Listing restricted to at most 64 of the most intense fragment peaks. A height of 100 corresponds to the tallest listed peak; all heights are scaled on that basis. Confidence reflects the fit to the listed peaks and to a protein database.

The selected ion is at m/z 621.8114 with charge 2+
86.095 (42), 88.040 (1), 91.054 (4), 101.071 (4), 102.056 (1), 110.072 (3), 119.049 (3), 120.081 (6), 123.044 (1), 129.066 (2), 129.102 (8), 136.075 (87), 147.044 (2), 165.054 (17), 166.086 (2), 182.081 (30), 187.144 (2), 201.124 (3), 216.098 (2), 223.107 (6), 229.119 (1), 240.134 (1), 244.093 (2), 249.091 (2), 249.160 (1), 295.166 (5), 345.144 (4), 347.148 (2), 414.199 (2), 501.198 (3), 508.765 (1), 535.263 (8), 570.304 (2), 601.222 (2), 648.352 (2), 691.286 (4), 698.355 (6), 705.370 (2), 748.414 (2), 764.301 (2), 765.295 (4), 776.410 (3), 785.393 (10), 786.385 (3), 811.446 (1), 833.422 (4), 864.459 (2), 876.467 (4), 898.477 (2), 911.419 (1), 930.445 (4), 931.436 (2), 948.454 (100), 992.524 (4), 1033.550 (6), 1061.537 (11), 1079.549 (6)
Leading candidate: YSQRLGAGDLY [near certain, 99%]
Chemical formula: C55H83N15O18
Error: +3.4 ppm
Backbone bonds with an ion: 10 of 10
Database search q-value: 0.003
From protein: AarF domain-containing protein kinase 1 (ADCK1, Q86TW2)
Protein positions: 371-381
Taxon: Homo sapiens
Precursor neutral mass: 1241.608 Da
Residues the ladder does not order: none
Assignments: y1 (182.081) | y2 (295.166) | y8 (864.459) | y9 (992.524) | y10 (1079.549) | b4 (535.263) | b5 (648.352) | b6 (705.370) | b7 (776.410) | b8 (833.422) | b9 (948.454) | b10 (1061.537) | b9-H2O (930.445) | b9-NH3 (931.436) | a2 (223.107) | a7 (748.414) | a10 (1033.550) | internal-GA (129.066) | internal-DL-CO (201.124) | internal-SQ (216.098) | internal-DL (229.119) | internal-AGD (244.093) | L/I immonium (86.095) | D immonium (88.040) | Q immonium (101.071) | Y immonium (136.075)

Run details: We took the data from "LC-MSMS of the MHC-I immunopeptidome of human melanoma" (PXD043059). The sample under study is from Homo sapiens. Sample details: extract: MHC class I immunoprecipitated peptides. The peptides were not produced by a protease digestion step. Instrument = orbitrap.